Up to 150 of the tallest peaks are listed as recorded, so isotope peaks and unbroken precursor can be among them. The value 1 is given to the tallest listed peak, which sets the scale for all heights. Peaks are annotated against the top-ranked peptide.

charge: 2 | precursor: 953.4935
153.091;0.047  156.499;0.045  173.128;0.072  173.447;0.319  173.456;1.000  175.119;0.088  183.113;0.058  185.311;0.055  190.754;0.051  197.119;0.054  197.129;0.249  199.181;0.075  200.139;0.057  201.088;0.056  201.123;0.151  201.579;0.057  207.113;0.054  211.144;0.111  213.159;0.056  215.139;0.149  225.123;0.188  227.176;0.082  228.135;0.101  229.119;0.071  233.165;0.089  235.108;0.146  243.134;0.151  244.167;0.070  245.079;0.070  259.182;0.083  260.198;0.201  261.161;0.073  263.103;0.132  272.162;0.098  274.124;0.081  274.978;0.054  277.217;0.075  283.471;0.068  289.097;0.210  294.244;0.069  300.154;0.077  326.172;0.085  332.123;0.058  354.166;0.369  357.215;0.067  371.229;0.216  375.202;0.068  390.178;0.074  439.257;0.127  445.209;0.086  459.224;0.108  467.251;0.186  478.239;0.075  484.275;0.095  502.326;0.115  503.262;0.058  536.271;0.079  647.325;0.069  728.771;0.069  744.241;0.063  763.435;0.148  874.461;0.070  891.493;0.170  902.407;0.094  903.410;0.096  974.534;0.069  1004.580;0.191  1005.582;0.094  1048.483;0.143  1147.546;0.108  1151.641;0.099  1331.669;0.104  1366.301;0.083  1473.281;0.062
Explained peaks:
* 197.129 = a2
* 207.113 = b2-18
* 225.123 = b2
* 260.198 = y2
* 326.172 = a3
* 354.166 = b3
* 371.229 = y3-18
* 375.202 = internal NFI
* 390.178 = internal QNF
* 439.257 = a4
* 467.251 = b4
* 502.326 = y4
* 503.262 = internal FLQN
* 763.435 = y6
* 874.461 = y7-17
* 891.493 = y7
* 902.407 = b7
* 903.410 = b7 isotope
* 1004.580 = y8
* 1005.582 = y8 isotope
* 1151.641 = y9
Proposed peptide: [-17.0265]-QLELC[+57.0215]QFLQNFIELK
Confidence: 99%
Elemental formula: C88H136N20O25S
Monoisotopic mass: 1904.9706 Da
Precursor error: +1.0 ppm
Precursor neutral mass: 1904.972 Da
Residues whose order the peaks leave open: Q1-L2, C5-Q6, N10-F11, I12-E13, L14-K15

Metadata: The sample was sourced from Fusobacterium nucleatum subsp. nucleatum ATCC 23726. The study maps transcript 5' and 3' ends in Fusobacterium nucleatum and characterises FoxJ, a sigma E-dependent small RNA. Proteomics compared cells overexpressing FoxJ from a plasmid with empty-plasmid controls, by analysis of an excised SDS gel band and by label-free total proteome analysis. Sample details: strain: ATCC 23726; material: cells; genome: NZ_CP028109.1. Protease for the digest: trypsin. Which instrument and fragmentation? Orbitrap Fusion and HCD.